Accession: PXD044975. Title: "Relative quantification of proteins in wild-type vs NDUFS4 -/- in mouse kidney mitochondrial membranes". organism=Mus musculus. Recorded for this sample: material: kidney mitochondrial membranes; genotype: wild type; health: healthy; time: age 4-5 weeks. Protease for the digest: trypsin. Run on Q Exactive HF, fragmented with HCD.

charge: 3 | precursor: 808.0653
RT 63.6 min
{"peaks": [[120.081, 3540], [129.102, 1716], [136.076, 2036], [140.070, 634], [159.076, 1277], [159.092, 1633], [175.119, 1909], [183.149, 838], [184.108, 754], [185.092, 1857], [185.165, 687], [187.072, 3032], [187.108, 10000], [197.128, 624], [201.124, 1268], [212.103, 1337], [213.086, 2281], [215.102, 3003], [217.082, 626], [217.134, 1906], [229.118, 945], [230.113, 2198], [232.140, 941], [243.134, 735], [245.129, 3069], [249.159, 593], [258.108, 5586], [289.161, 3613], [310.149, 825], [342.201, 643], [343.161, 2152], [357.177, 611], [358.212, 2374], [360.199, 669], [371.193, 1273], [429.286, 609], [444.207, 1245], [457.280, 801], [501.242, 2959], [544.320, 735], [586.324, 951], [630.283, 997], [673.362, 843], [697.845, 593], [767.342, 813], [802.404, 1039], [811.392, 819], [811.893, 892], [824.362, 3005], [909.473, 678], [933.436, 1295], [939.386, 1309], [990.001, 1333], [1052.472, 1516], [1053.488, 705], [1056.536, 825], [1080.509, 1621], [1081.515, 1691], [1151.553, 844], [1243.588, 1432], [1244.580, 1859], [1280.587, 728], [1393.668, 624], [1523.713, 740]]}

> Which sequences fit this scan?
DVQTPFLVELEVLDGHEPDGGR (99%)

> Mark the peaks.
175.119 -> y(1); 232.140 -> y(2); 289.161 -> y(3); 501.242 -> y(5); 630.283 -> y(6); 767.342 -> y(7); 824.362 -> y(8); 939.386 -> y(9); 1052.472 -> y(10); 1151.553 -> y(11); 1280.587 -> y(12); 1393.668 -> y(13); 811.392 -> y(15)^2; 990.001 -> y(18)^2; 215.102 -> b(2); 343.161 -> b(3); 444.207 -> b(4); 187.108 -> a(2); 185.092 -> internal PD-CO; 201.124 -> internal VE-CO; 212.103 -> internal QT-H2O; 213.086 -> internal PD; 217.134 -> internal PF-CO; 229.118 -> internal VE; 230.113 -> internal QT; 243.134 -> internal EL; 245.129 -> internal PF; 342.201 -> internal LVE; 358.212 -> internal PFL; 457.280 -> internal PFLV; 586.324 -> internal PFLVE; 120.081 -> immonium F; 811.893 -> y(15)^2 iso1

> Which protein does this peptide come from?
Peroxisomal succinyl-coenzyme A thioesterase (Acot4, Q8BWN8), residues 97 to 118 (not unique: other genes encoding it, 1).

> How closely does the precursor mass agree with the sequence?
By calculation the m/z is 808.0677, which means an error of -2.9 ppm.